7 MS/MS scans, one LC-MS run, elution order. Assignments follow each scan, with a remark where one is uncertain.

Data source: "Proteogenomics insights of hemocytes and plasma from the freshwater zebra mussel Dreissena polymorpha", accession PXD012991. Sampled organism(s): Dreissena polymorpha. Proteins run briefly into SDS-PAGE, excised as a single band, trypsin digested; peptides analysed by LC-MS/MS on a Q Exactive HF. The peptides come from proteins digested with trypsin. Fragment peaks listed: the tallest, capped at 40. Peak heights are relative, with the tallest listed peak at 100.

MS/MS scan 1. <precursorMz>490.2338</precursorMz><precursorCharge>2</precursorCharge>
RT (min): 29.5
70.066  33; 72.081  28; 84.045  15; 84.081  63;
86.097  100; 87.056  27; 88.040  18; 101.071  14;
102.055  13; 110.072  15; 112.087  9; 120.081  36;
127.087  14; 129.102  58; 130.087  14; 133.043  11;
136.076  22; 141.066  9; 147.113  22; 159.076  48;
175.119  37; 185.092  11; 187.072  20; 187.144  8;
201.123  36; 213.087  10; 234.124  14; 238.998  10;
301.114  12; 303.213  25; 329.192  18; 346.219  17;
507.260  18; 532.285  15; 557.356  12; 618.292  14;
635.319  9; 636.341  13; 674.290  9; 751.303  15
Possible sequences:
  DANFADK(+43.01)R	good, 90%
Calculated monoisotopic mass: 978.4519 Da; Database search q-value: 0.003; Species: Dreissena polymorpha
What each peak is: 175.12 is y1 | 346.22 is y2 | 532.29 is y4 | 187.07 is b2 | 301.11 is b3 | 329.19 is y2-NH3 | 88.04 is a1 | 159.08 is a2 | 87.06 is immonium N | 112.09 is immonium R-NH3 | 120.08 is immonium F

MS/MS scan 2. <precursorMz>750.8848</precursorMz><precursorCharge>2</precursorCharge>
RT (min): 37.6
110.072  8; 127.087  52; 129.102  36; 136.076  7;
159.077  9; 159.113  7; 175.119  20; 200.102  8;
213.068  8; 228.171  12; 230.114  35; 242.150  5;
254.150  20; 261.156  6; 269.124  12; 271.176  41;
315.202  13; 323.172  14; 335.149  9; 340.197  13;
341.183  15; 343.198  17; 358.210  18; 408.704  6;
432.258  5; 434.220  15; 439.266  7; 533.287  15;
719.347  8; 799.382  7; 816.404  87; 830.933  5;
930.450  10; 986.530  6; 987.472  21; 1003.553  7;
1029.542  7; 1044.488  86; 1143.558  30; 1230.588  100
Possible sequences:
  VK(+43.01)SVGGNPGEVVC(+57.02)R	fair, 80%
  (+43.01)-VKSVGGNPGEVVC(+57.02)R	speculative, 10%
Localization is not certain.
Species: Dreissena polymorpha
What each peak is under the best match: 175.12 is y1 | 335.15 is y2 | 434.22 is y3 | 533.29 is y4 | 719.35 is y6 | 816.40 is y7 | 408.70 is y7^2 | 930.45 is y8 | 987.47 is y9 | 1044.49 is y10 | 1143.56 is y11 | 1230.59 is y12 | 271.18 is b2 | 358.21 is b3 | 799.38 is y7-NH3 | 254.15 is b2-NH3 | 340.20 is b3-H2O | 341.18 is b3-NH3 | 439.27 is b4-H2O | 269.12 is internal GNP

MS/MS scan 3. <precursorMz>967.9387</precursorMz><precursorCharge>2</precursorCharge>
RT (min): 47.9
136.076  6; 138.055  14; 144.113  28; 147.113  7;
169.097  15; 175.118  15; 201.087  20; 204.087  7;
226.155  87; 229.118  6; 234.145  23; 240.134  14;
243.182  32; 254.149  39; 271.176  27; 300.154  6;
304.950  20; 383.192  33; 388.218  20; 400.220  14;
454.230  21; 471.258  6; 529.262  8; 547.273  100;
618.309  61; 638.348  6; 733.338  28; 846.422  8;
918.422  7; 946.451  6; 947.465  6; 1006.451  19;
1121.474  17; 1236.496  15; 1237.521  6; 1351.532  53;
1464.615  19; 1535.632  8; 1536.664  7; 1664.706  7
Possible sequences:
  K(+43.01)VEAIDDDC(+57.02)LDAPSESK	good, 85%
  (+43.01)-KVEAIDDDC(+57.02)LDAPSESK	speculative, 5%
Localization is not certain.
Calculated monoisotopic mass: 1933.8575 Da; Species: Dreissena polymorpha
What each peak is under the best match: 147.11 is y1 | 234.15 is y2 | 547.27 is y5 | 618.31 is y6 | 733.34 is y7 | 846.42 is y8 | 1006.45 is y9 | 1121.47 is y10 | 1236.50 is y11 | 1351.53 is y12 | 1464.62 is y13 | 1664.71 is y15 | 271.18 is b2 | 400.22 is b3 | 471.26 is b4 | 529.26 is y5-H2O | 254.15 is b2-NH3 | 383.19 is b3-NH3 | 454.23 is b4-NH3 | 144.11 is a1 | 243.18 is a2 | 169.10 is internal AP | 201.09 is internal EA | 229.12 is internal VE | 300.15 is internal VEA

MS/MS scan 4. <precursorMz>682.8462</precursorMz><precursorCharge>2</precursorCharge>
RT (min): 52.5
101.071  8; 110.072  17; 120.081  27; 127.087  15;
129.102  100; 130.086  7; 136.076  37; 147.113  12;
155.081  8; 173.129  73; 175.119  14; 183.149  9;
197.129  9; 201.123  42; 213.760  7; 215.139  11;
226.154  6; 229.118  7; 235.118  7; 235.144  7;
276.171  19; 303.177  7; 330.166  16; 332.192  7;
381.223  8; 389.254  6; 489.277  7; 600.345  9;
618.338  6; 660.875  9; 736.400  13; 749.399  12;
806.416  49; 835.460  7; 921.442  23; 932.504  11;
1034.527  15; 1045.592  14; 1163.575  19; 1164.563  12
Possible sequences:
  TVELDGPYSVAGR with an M+1 precursor	firm, 99%
Calculated monoisotopic mass: 1362.6779 Da; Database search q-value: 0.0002; Species: Dreissena polymorpha
What each peak is: 175.12 is y1 | 303.18 is y3 | 489.28 is y5 | 749.40 is y7 | 806.42 is y8 | 921.44 is y9 | 1034.53 is y10 | 1163.58 is y11 | 201.12 is b2 | 330.17 is b3 | 173.13 is a2 | 127.09 is internal GP-CO | 155.08 is internal GP | 229.12 is internal VE | 136.08 is immonium Y

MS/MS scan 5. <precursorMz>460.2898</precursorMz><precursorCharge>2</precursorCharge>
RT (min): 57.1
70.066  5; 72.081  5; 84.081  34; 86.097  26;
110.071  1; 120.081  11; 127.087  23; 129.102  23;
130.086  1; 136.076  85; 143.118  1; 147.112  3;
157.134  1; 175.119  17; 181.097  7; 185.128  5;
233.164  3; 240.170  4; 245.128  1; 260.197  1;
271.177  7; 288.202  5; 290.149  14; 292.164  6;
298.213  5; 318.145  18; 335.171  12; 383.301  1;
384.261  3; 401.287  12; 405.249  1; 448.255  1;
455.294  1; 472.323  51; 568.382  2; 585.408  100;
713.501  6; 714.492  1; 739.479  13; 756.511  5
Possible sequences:
  YK(+43.01)IALIR	good, 85%
Calculated monoisotopic mass: 918.5651 Da; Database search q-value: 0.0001; Species: Dreissena polymorpha
What each peak is: 175.12 is y1 | 288.20 is y2 | 401.29 is y3 | 472.32 is y4 | 585.41 is y5 | 756.51 is y6 | 335.17 is b2 | 448.26 is b3 | 271.18 is y2-NH3 | 384.26 is y3-NH3 | 455.29 is y4-NH3 | 568.38 is y5-NH3 | 739.48 is y6-NH3 | 318.15 is b2-NH3 | 157.13 is internal IA-CO | 185.13 is internal IA | 298.21 is internal IAL | 86.10 is immonium L/I | 136.08 is immonium Y

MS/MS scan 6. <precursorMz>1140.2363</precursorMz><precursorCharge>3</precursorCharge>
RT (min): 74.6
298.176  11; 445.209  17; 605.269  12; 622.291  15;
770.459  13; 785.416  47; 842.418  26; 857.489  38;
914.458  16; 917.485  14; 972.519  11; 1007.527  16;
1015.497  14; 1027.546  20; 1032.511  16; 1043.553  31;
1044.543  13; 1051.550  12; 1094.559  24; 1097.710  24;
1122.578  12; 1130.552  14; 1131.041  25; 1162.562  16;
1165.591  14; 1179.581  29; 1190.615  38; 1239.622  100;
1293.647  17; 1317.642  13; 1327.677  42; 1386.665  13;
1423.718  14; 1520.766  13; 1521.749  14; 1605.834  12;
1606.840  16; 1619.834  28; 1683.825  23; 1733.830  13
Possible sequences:
  QLHDQPVVDFPSSSPVPVTM(+15.99)PDLEPEEIAAR with an M+2 precursor	good, 90%
Calculated monoisotopic mass: 3415.6606 Da; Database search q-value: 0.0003
What each peak is: 785.42 is y7 | 914.46 is y8 | 1027.55 is y9 | 1239.62 is y11 | 1386.67 is y12 | 1683.83 is y15 | 842.42 is y15^2 | 622.29 is b5 | 917.49 is b8 | 1032.51 is b9 | 1179.58 is b10 | 1619.83 is y15-CH4SO | 605.27 is b5-NH3 | 1162.56 is b10-NH3 | 298.18 is internal PVT | 445.21 is internal PVTM(+15.99)

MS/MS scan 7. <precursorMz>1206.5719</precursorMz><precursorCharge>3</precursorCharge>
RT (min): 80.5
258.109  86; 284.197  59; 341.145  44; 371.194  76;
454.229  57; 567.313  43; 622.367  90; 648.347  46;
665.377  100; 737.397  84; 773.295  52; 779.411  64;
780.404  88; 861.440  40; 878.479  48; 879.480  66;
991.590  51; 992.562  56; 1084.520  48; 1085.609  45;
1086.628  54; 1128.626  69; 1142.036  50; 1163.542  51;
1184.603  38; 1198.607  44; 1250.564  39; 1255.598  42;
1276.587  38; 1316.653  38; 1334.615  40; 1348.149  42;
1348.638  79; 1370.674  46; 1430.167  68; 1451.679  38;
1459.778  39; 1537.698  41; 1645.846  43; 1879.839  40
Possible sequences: not identified